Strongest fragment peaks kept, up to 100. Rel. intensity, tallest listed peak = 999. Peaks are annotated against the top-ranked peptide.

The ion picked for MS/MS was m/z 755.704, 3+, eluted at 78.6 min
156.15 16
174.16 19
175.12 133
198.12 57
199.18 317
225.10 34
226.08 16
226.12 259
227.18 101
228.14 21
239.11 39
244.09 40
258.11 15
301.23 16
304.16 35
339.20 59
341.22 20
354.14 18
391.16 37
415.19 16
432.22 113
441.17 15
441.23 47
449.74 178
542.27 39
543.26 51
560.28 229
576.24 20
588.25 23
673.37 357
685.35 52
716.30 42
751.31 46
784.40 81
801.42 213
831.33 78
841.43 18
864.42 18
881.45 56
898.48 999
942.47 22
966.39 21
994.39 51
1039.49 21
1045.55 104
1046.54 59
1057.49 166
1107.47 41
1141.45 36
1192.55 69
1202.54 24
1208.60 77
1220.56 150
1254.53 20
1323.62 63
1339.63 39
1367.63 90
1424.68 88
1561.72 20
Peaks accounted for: y1 +R (175.12), y2 +E (304.16), y3 +Q (432.22), y4 +Q (560.28), y5 +I (673.37), y6 +Q (801.42), y7 +P (898.48), y7^2+ (449.74), y8 +F (1045.55), y9 +Y (1208.60), y10 +D (1323.62), y11 +T (1424.68), y12 +H (1561.72), b2 +IL (227.18), b3 +N (341.22), b7 (841.43), b8 +T (942.47), b9 +D (1057.49), b10 +Y (1220.56), b11 +F (1367.63), y3-NH3 (415.19), y4-H2O (542.27), y4-NH3 (543.26), y6-NH3 (784.40), y7-NH3 (881.45), y7-NH3^2+ (441.23), b9-H2O (1039.49), b10-H2O (1202.54), a2 (199.18), a11 (1339.63), internal-PQ-CO (198.12), internal-SH (225.10), internal-NE-H2O (226.08), internal-PQ (226.12), internal-LN (228.14), internal-HT (239.11), internal-NE (244.09), internal-QE (258.11), internal-PQI (339.20), internal-HTD (354.14), internal-NEF (391.16), internal-SHTD (441.17)
Putative peptide: ILNEFSHTDYFPQIQQER
P(correct): 0.99
Close rivals: none
Mods: none
Calculated monoisotopic mass: 2264.0862 Da
Bonds covered: 14 of 17
Precursor neutral mass: 2264.090 Da
Residues whose order the peaks leave open: E4-S6

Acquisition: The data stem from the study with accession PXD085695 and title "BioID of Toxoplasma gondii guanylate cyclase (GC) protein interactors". The sample analysed here came from Toxoplasma gondii RH. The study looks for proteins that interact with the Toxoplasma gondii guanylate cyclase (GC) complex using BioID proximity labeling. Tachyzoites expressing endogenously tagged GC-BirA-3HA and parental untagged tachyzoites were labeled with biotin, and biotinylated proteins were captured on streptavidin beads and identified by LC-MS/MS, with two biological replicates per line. Experimental condition: strain: RH; material: tachyzoites (purified from human foreskin fibroblasts); treatment: biotin 160 µM; time: 18 h; medium: D10 medium on human foreskin fibroblasts; extract: streptavidin pull-down of biotinylated proteins, on-bead trypsin digest. Proteolysis: trypsin. Recorded on Q Exactive.